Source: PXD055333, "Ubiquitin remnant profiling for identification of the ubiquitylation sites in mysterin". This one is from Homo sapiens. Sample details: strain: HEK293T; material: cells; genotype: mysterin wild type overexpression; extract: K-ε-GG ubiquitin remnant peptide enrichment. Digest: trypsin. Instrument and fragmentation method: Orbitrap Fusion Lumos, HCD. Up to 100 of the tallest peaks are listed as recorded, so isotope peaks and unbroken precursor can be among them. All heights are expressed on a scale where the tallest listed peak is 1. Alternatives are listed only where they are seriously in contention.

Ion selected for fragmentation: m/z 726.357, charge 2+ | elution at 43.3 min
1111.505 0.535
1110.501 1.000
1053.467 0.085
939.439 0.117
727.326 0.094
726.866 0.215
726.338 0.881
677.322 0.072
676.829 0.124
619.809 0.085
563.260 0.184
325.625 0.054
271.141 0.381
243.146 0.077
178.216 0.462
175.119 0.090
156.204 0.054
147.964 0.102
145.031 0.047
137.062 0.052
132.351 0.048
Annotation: y1 +R (175.119); y4 +C(+57.02)LD (563.260); y7 +NVY (939.439); y8 +N (1053.467); y9 +G (1110.501); y10^2+ +K(+114.04) (676.829); y9 M+1 (1111.505)
Call: VK(+114.04)GNNVYC(+57.02)LDR, 0.99
Elemental formula: C60H98N20O20S | Theoretical neutral mass: 1450.6987 Da | Intensity explained: 45% | Bond coverage: 6 of 10 | Protein match: Coatomer subunit alpha (COPA, P53621) | Organism: Homo sapiens